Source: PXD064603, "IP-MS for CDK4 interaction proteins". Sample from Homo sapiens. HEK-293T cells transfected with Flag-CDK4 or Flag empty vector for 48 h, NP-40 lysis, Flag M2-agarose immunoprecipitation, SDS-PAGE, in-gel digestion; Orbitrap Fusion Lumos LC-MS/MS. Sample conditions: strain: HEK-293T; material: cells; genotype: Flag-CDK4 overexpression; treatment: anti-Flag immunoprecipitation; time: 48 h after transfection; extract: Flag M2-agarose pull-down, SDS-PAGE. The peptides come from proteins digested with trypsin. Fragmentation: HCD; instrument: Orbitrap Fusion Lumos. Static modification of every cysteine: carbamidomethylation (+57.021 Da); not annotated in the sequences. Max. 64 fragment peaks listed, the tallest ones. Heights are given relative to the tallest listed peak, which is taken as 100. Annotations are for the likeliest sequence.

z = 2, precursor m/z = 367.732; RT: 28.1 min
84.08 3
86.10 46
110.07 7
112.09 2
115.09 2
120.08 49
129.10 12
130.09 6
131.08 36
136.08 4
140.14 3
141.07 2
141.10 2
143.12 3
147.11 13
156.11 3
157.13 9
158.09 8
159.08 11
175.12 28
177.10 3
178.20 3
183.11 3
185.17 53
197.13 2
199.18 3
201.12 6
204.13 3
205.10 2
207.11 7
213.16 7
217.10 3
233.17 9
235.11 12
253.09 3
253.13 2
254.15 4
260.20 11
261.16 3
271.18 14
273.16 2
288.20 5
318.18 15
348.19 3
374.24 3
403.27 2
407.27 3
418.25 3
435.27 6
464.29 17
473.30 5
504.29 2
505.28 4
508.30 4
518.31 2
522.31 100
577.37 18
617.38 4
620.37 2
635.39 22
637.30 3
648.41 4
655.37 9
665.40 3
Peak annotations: {"84.08": "Imm-K-NH3", "86.10": "Imm-L/I", "115.09": "a2", "120.08": "Imm-F", "129.10": "y1-H2O", "130.09": "y1-NH3", "147.11": "y1", "254.15": "b3-NH3", "260.20": "y2", "271.18": "b3", "318.18": "GFL internal", "407.27": "y3", "464.29": "y4"}
Top candidate: AAKGFLK [80%] / anything else [20%]
Precursor neutral mass: 733.449 Da